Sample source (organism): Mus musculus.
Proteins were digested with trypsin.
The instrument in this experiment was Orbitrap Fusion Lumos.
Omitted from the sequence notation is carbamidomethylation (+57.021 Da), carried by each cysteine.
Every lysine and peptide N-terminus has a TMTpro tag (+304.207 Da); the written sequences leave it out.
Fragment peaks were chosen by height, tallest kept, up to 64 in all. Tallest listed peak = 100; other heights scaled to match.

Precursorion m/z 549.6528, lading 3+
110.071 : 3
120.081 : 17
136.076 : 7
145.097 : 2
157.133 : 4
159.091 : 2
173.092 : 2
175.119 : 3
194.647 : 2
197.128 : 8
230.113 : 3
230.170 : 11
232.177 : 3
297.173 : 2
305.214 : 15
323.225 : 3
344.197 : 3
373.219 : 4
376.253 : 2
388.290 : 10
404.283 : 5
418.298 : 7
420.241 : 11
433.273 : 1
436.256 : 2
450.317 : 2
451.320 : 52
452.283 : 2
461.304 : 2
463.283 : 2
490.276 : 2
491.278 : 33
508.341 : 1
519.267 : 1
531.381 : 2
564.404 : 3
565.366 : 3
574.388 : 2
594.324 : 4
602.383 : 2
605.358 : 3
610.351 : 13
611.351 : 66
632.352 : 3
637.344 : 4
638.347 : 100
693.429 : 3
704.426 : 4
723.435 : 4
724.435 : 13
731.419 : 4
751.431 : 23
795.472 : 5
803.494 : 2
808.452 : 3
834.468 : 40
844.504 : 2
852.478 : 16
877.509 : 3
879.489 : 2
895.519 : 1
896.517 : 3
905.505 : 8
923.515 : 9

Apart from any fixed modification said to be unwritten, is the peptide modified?
None.

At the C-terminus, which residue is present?
Lysine, symbol K.

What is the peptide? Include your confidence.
{"DAFITAICK": "99%"}

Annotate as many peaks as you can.
451.320 y1 | 611.351 y2 | 724.435 y3 | 795.472 y4 | 896.517 y5 | 420.241 b1 | 491.278 b2 | 638.347 b3 | 751.431 b4 | 852.478 b5 | 923.515 b6 | 594.324 y2-NH3 | 879.489 y5-NH3 | 605.358 y8-H2O^2 | 834.468 b5-H2O | 905.505 b6-H2O | 463.283 a2 | 610.351 a3 | 723.435 a4 | 895.519 a6 | 145.097 TA-CO internal | 173.092 TA internal | 120.081 F immonium | 305.214 cleaved tag

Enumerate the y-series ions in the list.
y1, y2, y3, y4 and y5.

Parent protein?
Protein MON2 homolog (Mon2, Q80TL7), residues 599 to 607.

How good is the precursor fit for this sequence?
Theoretical m/z = 549.6526, thus error = +0.4 ppm.

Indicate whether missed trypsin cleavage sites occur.
None were missed.